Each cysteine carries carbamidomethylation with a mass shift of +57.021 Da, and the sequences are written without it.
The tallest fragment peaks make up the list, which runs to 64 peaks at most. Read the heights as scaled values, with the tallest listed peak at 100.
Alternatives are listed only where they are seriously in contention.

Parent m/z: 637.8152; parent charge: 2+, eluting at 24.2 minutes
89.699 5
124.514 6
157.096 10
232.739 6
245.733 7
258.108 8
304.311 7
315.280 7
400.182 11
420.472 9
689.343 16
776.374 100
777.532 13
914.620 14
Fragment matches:
y6	689.343
y7 +S	776.374
b2 +VG	157.096
b4 +EN	400.182
Leading candidate: VGENVSADDQIK (fairly confident, 90%)
Modifications: none
Molecular formula: C52H87N15O22
Precursor error: +0.7 ppm
Share of listed intensity explained: 63%
Protein: Uncharacterized protein (GSPATT00008466001, A0CMH0)
Protein positions: 261-272
Species: Paramecium tetraurelia
Neutral mass: 1273.616 Da

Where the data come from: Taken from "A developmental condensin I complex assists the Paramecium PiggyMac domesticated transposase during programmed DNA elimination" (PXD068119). Source organism: Paramecium tetraurelia. The digest was prepared with trypsin. Spectra were acquired on timsTOF Pro 2.